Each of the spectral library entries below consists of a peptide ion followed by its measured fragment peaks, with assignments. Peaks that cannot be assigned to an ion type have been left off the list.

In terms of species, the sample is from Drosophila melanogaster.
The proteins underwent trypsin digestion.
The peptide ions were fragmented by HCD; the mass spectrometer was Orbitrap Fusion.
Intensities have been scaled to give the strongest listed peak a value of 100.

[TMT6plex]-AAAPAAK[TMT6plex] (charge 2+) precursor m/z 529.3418
115.087  1 int. AA-28
141.102  3 int. AP-28
143.081  1 int. AA
169.097  3 int. AP
230.170  77 tag ion
240.134  7 int. AAP
273.212  22 a1
301.207  40 b1
308.204  3 y4^2+
311.171  3 int. AAPA
344.249  18 a2
372.244  66 b2
376.275  28 y1
415.286  19 a3
443.281  66 b3
447.312  24 y2
501.323  1 y3-17
518.349  11 y3
540.332  3 b4
583.374  4 a5
597.393  2 y4-18
611.371  16 b5
615.402  100 y4
654.412  4 a6
682.407  11 b6
686.439  28 y5
757.475  25 y6
Confidence in the match: 0.99